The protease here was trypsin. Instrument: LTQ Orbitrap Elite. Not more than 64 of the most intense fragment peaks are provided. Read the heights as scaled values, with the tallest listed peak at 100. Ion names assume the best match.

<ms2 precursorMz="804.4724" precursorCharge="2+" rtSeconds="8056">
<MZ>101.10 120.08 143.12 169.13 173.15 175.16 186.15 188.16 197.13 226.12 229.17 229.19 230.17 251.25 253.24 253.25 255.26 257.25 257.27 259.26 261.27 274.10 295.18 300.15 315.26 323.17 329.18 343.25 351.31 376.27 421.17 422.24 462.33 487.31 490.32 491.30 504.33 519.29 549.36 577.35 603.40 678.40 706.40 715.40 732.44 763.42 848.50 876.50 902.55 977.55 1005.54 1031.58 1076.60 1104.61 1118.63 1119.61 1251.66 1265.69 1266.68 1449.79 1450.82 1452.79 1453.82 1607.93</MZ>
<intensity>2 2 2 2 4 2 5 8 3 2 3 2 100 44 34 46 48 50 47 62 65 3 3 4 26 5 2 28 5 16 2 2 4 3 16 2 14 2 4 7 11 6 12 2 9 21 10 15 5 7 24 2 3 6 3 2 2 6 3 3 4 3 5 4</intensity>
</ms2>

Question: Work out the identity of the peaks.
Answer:
120.08,Imm-F
230.17,tag ion
274.10,int SEG
300.15,int EGL
315.26,a1
343.25,b1
376.27,y1
421.17,int FSEG
462.33,a2
487.31,y2-NH3
490.32,b2
504.33,y2
549.36,a3
577.35,b3
603.40,y3
678.40,a4
706.40,b4
732.44,y4
763.42,b5
848.50,a6
876.50,b6
902.55,y6
977.55,a7
1005.54,b7
1104.61,b8
1118.63,y8
1265.69,y9
1607.93,precursor

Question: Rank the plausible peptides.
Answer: (+229.16)-LFSEGLEVQK(+229.16)
Match confidence: 0.99

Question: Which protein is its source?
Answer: Nicalin (MGAL_10B066072, A0A8B6BPE2), residues 458 to 467.

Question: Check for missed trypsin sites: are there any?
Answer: There are none.

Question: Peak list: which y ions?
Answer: y1, y2, y3, y4, y6, y8 and y9.